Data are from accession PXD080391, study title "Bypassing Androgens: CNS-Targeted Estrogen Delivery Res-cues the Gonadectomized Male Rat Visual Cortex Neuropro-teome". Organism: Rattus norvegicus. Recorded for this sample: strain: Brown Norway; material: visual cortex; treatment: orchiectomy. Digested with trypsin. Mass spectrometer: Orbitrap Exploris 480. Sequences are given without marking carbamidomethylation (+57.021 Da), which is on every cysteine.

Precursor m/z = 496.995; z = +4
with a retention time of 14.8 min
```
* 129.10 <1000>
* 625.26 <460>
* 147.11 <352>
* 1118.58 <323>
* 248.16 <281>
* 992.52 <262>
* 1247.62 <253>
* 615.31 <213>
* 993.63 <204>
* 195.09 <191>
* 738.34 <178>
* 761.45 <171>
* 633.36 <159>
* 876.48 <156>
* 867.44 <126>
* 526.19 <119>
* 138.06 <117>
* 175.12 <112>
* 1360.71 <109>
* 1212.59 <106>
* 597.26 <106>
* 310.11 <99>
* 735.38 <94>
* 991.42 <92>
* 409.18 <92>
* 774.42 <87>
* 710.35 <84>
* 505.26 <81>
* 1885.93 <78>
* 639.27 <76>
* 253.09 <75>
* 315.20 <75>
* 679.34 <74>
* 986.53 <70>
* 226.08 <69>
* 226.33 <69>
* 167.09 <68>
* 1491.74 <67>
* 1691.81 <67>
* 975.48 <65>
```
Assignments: 147.11: y1, 248.16: y2, 505.26: y4, 633.36: y5, 761.45: y6, 876.48: y7, 1118.58: y9, 1247.62: y10, 1360.71: y11, 1691.81: y14, 409.18: b4, 625.26: b6, 738.34: b7, 986.53: y8-H2O, 615.31: y10-H2O 2+, 129.10: a2, 597.26: a6, 710.35: a7, 167.09: GH-CO internal, 195.09: GH internal, 253.09: HD internal, 310.11: GHD internal
Candidate peptides:
1. VGHDSELENQDKKQETK (prob. 99%)
PTMs: none
Calculated mass: 1983.9498 Da
Intensity explained: 71%
Bond coverage: 11 of 16
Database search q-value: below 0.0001
Observed mass: 1983.951 Da
Order taken from the database: V1-H3, S5-E6, N9-Q10, Q14-E15